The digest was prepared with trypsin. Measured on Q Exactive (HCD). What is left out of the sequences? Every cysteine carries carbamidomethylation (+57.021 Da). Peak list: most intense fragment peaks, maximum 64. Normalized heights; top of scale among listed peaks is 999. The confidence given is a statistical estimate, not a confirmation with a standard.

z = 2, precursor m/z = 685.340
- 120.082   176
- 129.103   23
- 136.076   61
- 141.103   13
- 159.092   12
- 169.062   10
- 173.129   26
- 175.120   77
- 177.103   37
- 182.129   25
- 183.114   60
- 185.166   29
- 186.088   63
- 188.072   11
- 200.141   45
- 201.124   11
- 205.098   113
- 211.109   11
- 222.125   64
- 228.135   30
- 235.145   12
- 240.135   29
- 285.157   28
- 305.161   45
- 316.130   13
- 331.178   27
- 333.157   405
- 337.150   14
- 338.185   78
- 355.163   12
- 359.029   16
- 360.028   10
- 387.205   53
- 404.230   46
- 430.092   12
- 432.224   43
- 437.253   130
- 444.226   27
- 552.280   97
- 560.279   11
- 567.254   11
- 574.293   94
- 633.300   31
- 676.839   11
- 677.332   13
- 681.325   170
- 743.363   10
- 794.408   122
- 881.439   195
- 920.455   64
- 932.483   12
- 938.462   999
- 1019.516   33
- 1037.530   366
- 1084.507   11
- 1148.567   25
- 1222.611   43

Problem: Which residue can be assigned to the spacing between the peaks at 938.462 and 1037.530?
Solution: The gap equals 99.068 and corresponds to valine (V), which has a residue mass of 99.068.

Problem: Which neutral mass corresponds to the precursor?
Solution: 1368.665 Da, calculated as (m/z − 1.00728) × 2.

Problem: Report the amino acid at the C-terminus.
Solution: That is arginine (R).

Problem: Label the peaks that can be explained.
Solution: 120.082 immonium F; 136.076 immonium Y; 173.129 internal SL-CO; 175.120 y1+; 177.103 a2+; 183.114 internal SL-H2O; 186.088 internal GQ; 200.141 internal QV-CO; 201.124 internal SL; 205.098 b2+; 228.135 internal QV; 285.157 internal GQV; 305.161 a3+; 316.130 b3-NH3+; 333.157 b3+; 338.185 y2+; 404.230 a4+; 432.224 b4+; 437.253 y3+; 552.280 y4+; 574.293 y10-H2O++; 681.325 y5+; 794.408 y6+; 881.439 y7+; 920.455 y8-H2O+; 938.462 y8+; 1019.516 y9-H2O+; 1037.530 y9+; 1148.567 y10-NH3+; 1222.611 y11+

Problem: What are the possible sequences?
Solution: {"FGQVGSLEDVYR": "99%"}

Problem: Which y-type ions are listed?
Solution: y1, y2, y3, y4, y5, y6, y7, y8, y9 and y11.

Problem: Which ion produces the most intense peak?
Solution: mz=938.462; ion=y8+; description=the last 8 residues (GSLEDVYR), charge 1+